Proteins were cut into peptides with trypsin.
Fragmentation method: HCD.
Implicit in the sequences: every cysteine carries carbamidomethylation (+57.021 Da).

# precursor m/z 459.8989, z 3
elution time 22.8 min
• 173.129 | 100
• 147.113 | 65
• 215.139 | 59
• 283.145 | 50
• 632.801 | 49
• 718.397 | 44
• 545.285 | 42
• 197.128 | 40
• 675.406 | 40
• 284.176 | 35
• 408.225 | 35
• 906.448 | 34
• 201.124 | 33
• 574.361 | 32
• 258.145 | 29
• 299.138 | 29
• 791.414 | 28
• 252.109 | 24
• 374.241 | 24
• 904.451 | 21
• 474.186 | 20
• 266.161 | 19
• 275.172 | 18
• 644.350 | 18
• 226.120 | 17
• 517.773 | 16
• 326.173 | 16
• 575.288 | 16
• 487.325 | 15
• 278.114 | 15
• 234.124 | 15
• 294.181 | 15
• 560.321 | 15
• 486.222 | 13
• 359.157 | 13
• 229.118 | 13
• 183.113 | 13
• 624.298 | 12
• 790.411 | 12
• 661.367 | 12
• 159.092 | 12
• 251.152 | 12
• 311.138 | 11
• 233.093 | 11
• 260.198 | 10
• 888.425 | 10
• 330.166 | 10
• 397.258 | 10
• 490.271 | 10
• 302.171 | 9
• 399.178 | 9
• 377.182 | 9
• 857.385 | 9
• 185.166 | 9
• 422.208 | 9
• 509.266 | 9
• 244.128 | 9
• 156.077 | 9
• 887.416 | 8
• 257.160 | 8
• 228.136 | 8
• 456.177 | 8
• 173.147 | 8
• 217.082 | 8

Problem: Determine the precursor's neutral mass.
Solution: 1376.675 Da, the result of (m/z minus 1.00728) times 3.

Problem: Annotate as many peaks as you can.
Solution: [(147.113, "y1"), (294.181, "y2"), (408.225, "y3"), (545.285, "y4"), (644.350, "y5"), (791.414, "y6"), (906.448, "y7"), (517.773, "y8++"), (575.288, "y9++"), (632.801, "y10++"), (229.118, "b2"), (509.266, "y8-NH3++"), (359.157, "b6-NH3++"), (201.124, "a2"), (399.178, "internal HNF"), (474.186, "internal DDKD")]

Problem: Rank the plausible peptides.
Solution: IDDKDFVHNFK
Match confidence: firm, 99%
Another precursor seems to contribute: FYYNETYIHK [z=3] - b2 311.138, y3 397.258, y4 560.321, y5 661.367, y6 790.411, y7 904.451